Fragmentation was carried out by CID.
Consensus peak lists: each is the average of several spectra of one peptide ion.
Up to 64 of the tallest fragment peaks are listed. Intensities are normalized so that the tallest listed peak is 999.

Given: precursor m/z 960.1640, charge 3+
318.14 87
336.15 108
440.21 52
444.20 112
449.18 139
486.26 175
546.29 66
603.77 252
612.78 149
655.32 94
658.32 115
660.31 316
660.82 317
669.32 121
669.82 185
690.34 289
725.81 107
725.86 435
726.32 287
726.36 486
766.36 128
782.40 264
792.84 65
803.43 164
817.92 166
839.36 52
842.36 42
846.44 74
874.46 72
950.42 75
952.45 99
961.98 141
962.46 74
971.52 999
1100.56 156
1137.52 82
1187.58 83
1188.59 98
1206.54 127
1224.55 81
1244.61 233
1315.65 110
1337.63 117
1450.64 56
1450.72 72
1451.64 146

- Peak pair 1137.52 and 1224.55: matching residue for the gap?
  The step is 87.03; serine (S) has residue mass 87.03 and matches it.

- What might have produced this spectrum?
  - LPYYTQWGQSLLIAGSEPALGSWNVK 98%

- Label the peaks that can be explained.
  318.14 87 none
336.15 108 none
440.21 52 none
444.20 112 none
449.18 139 none
486.26 175 y9(2+)
546.29 66 y4
603.77 252 none
612.78 149 none
655.32 94 none
658.32 115 y13(2+)
660.31 316 none
660.82 317 none
669.32 121 none
669.82 185 none
690.34 289 y6
725.81 107 none
725.86 435 none
726.32 287 none
726.36 486 none
766.36 128 b6
782.40 264 none
792.84 65 none
803.43 164 y7
817.92 166 none
839.36 52 PYYTQW internal
842.36 42 none
846.44 74 none
874.46 72 y8
950.42 75 none
952.45 99 b7
961.98 141 none
962.46 74 none
971.52 999 y9
1100.56 156 y10
1137.52 82 b9
1187.58 83 y11
1188.59 98 y11 13C
1206.54 127 b10-H2O
1224.55 81 b10
1244.61 233 y12
1315.65 110 y13
1337.63 117 b11
1450.64 56 none
1450.72 72 b12
1451.64 146 none

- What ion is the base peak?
  The signal at m/z 971.52 is annotated y9: the last 9 residues (PALGSWNVK), charge 1+.

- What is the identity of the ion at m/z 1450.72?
  The identity of the m/z 1450.72 peak is b12: the first 12 residues (LPYYTQWGQSLL), charge 1+.